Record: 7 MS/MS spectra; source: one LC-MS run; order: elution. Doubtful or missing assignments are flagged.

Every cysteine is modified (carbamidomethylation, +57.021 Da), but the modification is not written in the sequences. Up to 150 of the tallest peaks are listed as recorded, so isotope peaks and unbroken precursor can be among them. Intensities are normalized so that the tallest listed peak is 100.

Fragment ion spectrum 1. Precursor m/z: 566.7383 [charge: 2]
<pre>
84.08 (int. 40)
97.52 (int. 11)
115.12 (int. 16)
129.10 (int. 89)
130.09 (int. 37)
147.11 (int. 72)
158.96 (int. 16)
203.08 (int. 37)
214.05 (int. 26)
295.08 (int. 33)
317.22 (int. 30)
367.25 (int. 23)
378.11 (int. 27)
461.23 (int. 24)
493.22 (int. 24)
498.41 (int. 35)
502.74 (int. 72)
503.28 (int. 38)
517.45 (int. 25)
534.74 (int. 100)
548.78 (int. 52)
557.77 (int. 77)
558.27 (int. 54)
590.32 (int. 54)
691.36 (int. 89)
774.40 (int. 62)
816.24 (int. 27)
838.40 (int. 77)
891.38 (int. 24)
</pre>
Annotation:
| m/z | ion |
|---|---|
| 147.11 | y1 |
| 203.08 | b2 |
| 129.10 | y1-18 |
| 130.09 | y1-17 |
| 534.74 | precursor-64(2+) |
| 84.08 | immonium K-17 |
Suggested sequence: MASM[Oxidation]M[Oxidation]VDSTK
Confidence: 50%

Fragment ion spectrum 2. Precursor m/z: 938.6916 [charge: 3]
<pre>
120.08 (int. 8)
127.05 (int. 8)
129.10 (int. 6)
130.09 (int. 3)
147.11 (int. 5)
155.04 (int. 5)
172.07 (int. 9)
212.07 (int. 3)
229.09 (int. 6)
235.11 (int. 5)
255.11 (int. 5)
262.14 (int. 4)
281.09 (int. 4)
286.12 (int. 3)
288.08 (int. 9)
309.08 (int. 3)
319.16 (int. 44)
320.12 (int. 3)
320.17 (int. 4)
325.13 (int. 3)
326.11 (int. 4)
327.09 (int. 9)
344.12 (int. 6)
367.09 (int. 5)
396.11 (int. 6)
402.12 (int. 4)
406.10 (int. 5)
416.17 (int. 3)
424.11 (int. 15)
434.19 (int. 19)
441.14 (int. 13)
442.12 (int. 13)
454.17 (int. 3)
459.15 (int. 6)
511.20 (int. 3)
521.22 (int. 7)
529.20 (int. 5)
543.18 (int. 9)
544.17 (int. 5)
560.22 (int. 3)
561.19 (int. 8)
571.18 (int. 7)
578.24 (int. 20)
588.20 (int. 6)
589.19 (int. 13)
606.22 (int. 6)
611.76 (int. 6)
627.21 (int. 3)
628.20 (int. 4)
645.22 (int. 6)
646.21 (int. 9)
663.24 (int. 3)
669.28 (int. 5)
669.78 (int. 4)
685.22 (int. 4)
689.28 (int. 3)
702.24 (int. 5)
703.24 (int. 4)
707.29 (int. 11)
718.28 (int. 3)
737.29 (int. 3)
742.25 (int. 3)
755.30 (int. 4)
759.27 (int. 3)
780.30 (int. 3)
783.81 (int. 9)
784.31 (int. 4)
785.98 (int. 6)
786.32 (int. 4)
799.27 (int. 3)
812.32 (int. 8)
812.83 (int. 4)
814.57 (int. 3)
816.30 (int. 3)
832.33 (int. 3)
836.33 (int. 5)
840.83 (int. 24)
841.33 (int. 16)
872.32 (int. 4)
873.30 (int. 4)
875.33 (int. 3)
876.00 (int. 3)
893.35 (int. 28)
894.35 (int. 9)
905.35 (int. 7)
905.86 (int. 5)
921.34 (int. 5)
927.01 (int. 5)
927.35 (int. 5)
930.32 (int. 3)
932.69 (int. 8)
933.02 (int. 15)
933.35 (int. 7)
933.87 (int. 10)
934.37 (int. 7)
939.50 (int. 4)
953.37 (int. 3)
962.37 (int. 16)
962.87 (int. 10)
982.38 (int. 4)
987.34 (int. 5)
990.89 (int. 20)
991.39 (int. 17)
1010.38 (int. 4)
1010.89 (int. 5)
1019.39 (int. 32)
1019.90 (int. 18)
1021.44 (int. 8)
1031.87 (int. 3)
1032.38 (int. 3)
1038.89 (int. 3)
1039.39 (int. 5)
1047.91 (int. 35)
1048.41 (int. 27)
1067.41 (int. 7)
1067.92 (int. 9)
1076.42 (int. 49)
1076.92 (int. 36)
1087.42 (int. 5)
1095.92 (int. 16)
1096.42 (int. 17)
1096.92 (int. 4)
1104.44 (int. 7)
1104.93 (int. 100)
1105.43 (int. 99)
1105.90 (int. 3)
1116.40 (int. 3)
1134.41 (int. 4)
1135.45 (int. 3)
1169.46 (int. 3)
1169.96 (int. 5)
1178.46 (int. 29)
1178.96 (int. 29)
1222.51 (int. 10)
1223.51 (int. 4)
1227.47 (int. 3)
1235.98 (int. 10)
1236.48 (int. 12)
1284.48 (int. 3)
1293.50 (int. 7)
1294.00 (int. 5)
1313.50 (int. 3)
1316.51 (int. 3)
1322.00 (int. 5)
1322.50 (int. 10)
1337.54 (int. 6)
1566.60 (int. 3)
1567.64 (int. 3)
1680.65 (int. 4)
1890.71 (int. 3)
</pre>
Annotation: none made
Suggested sequence: no peptide assigned

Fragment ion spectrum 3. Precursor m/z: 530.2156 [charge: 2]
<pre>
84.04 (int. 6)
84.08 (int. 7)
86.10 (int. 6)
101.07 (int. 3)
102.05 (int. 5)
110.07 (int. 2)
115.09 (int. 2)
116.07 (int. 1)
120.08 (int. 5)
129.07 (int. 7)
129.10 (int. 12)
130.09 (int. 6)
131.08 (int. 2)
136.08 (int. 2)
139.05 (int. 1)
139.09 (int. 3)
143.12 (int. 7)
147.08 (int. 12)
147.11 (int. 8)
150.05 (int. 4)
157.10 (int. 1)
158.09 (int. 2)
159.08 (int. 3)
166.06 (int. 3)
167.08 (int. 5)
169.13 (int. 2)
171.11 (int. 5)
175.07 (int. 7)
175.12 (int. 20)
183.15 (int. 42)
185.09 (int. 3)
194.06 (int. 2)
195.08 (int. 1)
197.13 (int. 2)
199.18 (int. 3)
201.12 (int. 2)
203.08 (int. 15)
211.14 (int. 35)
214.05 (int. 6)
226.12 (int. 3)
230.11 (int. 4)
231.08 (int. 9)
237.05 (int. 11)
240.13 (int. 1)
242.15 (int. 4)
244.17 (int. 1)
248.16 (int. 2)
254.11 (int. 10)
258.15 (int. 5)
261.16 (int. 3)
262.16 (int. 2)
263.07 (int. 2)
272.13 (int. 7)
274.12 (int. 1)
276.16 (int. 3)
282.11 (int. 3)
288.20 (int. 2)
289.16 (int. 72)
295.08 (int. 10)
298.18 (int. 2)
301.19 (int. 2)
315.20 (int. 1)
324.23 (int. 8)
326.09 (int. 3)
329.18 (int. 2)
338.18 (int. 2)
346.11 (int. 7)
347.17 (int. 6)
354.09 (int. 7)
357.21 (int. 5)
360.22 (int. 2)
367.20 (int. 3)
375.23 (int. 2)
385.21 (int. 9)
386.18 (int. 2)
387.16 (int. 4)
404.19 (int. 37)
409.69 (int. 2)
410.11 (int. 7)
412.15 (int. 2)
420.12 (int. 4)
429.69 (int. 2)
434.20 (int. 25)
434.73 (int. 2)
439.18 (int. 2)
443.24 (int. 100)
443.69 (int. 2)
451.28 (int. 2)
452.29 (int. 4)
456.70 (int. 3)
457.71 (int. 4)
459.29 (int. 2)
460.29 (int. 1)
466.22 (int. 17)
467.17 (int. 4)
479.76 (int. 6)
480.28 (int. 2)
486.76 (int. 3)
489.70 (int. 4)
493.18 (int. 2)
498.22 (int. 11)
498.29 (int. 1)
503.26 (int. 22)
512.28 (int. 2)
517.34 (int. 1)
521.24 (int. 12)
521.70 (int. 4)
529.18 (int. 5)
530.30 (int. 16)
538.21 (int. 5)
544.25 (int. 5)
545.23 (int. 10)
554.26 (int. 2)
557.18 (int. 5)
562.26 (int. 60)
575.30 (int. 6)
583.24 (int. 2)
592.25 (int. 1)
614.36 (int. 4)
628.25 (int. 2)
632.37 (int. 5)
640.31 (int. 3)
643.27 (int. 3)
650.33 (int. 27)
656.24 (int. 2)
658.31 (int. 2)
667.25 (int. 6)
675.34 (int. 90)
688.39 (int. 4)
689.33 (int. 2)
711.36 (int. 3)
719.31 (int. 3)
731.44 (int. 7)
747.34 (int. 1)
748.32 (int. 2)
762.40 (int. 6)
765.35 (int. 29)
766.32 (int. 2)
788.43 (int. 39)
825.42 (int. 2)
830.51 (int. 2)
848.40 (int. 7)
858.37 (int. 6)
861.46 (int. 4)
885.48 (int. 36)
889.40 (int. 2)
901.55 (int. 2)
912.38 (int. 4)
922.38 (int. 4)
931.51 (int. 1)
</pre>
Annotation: none made
Suggested sequence: unknown

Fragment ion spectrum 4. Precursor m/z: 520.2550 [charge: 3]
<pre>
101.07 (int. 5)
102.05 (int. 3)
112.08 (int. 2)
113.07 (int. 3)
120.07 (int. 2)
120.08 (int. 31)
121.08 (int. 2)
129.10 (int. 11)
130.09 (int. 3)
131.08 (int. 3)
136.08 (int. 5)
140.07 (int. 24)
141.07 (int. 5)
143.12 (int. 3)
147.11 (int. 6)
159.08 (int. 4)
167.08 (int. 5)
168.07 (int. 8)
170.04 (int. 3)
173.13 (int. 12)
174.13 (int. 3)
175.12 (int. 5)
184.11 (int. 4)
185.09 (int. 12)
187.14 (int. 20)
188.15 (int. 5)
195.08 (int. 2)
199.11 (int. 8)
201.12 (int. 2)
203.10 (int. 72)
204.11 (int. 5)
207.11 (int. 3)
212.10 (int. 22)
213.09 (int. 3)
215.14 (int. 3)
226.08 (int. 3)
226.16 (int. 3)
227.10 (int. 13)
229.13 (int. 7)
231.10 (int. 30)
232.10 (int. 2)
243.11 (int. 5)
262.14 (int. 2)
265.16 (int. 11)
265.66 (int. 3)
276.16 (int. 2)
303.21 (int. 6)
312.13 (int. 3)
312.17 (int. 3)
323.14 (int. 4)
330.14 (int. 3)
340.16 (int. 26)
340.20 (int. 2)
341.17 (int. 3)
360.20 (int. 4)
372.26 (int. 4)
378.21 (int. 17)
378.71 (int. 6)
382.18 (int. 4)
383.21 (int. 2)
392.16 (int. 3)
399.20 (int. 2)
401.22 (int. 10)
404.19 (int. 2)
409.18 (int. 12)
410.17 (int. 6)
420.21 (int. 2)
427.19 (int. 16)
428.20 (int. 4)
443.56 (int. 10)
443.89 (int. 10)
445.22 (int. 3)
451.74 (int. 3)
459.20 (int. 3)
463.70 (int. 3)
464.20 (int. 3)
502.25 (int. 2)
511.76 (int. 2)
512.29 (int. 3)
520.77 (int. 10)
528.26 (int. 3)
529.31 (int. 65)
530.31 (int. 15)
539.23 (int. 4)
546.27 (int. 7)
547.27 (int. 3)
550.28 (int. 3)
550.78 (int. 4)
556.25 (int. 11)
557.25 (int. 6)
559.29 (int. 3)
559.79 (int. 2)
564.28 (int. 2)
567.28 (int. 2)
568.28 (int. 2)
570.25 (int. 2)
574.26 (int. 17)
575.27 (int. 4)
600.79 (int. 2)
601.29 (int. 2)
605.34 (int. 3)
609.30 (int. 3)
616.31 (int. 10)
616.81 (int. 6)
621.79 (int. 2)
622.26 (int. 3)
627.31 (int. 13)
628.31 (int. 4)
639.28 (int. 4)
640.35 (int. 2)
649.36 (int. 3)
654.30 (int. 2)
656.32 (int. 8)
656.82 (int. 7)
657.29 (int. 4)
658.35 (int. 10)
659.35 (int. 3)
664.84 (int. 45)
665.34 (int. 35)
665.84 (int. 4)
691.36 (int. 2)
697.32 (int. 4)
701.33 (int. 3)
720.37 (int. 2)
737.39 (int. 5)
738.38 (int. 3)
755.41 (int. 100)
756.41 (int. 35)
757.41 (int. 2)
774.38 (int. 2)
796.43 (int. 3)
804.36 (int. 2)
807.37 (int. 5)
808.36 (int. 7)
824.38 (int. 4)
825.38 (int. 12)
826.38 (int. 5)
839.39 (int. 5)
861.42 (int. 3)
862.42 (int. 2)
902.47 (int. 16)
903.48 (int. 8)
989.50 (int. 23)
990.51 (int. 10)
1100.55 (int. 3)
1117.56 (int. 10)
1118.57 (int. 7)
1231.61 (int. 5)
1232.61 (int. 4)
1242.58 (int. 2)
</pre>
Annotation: none made
Suggested sequence: no peptide assigned

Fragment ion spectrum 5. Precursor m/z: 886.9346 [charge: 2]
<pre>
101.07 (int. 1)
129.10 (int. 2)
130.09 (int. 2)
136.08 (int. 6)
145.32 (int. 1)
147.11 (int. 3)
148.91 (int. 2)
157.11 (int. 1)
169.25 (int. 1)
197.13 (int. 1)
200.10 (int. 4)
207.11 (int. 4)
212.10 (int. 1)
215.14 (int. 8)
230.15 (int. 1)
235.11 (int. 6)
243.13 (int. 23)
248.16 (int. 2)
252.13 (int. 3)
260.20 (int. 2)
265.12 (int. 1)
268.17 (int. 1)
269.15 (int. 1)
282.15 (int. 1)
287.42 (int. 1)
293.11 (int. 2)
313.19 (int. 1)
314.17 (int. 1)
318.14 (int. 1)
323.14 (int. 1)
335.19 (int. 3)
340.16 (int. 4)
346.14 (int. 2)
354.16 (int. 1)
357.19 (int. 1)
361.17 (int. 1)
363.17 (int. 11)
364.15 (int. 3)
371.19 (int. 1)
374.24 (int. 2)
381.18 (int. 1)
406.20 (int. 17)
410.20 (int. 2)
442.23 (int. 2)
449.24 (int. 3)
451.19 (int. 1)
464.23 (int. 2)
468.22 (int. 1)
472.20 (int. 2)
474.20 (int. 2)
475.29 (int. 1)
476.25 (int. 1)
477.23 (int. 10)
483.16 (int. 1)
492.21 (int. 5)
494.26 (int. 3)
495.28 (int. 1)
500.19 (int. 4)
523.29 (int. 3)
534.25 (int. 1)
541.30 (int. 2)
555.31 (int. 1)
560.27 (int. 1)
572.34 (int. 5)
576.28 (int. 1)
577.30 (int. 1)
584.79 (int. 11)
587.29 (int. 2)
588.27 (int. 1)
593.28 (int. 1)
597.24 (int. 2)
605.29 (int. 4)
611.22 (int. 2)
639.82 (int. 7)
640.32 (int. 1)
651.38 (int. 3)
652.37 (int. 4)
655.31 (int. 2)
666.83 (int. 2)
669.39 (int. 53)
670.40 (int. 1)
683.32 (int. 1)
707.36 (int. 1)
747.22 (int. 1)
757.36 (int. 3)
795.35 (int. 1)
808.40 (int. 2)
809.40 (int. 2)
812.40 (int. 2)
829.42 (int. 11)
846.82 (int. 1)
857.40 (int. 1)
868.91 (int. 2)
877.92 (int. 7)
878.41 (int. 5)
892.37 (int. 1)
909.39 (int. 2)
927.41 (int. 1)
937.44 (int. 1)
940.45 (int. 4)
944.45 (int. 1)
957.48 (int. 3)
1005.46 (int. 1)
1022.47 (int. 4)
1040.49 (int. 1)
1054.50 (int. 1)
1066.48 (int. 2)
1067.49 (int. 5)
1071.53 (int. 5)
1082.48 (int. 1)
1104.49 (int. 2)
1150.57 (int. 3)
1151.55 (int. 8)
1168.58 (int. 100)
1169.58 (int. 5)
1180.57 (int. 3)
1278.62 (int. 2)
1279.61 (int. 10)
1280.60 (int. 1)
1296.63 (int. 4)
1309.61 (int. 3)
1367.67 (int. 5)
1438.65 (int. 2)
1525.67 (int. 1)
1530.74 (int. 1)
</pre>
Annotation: none made
Suggested sequence: not identified
Seems to contain ions of: RPIYYDEEIEESTK (2+, m/z 886.42): y1 147.11, y2 248.16, y3 335.19, y4 464.23, y5 593.28, b6 808.40, b7 937.44, b8 1066.48

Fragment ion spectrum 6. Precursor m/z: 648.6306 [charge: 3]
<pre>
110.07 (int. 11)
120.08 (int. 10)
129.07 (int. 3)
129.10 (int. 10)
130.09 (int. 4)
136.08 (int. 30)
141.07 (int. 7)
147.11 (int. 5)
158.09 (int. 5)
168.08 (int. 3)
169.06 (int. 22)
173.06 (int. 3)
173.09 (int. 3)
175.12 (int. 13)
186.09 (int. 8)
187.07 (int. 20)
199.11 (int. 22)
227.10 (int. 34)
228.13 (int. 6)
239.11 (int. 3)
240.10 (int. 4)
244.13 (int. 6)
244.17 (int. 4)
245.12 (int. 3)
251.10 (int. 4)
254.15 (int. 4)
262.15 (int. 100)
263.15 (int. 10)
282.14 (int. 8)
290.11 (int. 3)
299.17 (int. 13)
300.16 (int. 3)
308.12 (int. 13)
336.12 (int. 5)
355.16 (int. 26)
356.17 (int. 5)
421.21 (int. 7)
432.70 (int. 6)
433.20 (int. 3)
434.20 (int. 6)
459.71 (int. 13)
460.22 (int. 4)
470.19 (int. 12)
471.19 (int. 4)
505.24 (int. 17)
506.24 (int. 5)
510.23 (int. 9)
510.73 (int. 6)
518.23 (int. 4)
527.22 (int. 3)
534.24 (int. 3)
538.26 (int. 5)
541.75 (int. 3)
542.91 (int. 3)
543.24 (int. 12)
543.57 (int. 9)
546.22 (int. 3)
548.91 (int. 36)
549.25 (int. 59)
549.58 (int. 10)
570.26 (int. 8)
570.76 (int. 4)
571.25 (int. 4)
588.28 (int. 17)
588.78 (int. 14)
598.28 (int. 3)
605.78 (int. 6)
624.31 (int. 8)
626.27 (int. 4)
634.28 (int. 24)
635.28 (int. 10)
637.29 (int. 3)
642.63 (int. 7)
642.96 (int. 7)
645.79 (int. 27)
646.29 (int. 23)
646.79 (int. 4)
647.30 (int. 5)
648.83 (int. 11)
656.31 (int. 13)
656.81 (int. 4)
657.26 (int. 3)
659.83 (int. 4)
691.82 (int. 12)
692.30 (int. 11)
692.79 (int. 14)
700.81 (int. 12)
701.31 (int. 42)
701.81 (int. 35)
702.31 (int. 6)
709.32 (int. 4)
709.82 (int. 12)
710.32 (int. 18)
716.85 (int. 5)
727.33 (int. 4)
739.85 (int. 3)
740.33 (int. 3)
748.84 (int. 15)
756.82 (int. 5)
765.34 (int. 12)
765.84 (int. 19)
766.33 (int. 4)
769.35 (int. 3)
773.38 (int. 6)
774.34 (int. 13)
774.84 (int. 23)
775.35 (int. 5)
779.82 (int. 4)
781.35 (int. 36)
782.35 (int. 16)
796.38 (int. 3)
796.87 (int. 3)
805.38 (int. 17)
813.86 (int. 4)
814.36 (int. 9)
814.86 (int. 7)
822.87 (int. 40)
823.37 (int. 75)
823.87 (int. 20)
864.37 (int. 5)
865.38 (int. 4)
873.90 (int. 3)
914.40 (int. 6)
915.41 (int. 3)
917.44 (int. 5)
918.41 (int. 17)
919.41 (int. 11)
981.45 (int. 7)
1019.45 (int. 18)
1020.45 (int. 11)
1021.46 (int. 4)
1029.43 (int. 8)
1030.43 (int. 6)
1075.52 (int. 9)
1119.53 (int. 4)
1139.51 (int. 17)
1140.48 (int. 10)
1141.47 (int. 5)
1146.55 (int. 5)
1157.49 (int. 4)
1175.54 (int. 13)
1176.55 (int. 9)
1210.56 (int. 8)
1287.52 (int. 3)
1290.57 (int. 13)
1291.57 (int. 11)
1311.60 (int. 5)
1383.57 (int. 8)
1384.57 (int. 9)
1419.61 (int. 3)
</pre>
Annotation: none made
Suggested sequence: no confident match

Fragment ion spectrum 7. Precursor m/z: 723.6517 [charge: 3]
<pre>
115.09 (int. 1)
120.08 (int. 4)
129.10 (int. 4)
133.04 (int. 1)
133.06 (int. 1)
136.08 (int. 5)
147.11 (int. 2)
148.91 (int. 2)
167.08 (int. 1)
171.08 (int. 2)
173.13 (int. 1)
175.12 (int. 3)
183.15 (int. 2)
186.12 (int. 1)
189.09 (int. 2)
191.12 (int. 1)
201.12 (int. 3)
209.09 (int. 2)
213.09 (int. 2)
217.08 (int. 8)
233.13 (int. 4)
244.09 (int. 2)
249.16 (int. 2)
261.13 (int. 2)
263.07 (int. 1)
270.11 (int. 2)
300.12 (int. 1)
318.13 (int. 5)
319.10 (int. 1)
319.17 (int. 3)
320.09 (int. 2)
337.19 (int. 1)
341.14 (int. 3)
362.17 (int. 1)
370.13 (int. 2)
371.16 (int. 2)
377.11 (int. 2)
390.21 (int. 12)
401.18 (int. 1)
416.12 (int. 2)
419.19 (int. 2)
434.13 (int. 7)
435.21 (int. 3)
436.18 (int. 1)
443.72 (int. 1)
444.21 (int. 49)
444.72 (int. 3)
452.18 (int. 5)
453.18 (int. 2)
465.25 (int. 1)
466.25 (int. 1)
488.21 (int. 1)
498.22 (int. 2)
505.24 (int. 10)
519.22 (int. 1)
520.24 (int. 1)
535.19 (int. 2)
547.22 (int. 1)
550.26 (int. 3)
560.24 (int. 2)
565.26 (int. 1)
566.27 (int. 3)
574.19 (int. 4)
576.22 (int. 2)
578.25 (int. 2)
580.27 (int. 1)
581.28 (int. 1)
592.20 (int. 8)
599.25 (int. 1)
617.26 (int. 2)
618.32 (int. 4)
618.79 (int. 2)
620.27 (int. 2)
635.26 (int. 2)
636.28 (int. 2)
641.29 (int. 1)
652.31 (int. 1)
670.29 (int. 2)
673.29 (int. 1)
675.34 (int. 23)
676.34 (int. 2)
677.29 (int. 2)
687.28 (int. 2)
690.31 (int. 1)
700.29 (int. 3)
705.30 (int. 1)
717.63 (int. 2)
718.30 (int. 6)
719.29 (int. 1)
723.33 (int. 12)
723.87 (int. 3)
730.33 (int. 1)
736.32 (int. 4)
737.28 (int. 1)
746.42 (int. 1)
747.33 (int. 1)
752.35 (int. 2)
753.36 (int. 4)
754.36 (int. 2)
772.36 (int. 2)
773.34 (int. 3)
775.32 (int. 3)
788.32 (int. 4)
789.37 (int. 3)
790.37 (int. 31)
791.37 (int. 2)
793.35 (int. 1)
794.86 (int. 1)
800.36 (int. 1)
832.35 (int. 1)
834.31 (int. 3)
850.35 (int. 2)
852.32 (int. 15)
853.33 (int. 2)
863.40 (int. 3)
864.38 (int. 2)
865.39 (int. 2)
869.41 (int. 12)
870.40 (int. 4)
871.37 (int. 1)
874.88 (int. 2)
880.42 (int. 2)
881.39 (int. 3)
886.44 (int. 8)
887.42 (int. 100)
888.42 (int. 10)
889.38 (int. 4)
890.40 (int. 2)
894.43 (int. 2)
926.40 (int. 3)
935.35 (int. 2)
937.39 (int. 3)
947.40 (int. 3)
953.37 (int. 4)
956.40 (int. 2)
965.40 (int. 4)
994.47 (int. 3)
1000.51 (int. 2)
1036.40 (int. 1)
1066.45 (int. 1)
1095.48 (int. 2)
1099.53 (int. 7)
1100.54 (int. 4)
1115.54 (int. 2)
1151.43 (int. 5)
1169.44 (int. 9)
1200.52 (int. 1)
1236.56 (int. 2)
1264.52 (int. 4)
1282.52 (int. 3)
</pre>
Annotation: none made
Suggested sequence: unidentified

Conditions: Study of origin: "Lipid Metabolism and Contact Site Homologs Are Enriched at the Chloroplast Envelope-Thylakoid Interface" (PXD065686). The sample material stems from Lathyrus oleraceus. Recorded for this sample: material: chloroplast membrane fraction; extract: sucrose gradient membrane fraction, in-gel tryptic digest. The proteins underwent trypsin digestion. Recorded on Orbitrap Eclipse.